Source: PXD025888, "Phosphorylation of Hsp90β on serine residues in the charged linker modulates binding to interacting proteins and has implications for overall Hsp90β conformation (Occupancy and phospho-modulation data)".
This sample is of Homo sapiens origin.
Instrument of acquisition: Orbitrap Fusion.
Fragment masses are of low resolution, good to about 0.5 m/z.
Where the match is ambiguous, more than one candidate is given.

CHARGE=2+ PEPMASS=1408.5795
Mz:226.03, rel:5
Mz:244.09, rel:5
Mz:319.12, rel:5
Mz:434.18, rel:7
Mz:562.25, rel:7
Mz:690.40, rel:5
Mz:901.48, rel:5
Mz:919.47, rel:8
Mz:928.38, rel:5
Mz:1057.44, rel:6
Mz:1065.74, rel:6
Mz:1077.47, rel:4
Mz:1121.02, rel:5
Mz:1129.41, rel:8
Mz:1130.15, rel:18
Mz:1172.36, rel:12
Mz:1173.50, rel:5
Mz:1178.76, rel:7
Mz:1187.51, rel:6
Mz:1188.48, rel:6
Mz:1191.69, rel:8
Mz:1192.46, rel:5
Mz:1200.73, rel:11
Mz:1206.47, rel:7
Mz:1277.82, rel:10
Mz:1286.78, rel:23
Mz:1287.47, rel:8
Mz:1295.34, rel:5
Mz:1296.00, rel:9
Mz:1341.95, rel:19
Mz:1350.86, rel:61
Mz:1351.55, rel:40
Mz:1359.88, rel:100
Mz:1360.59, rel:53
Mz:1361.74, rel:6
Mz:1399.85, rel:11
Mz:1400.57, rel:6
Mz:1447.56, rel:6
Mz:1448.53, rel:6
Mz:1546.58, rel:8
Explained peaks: nothing assigned
Best candidate: no confident match
Precursor neutral mass: 2815.144 Da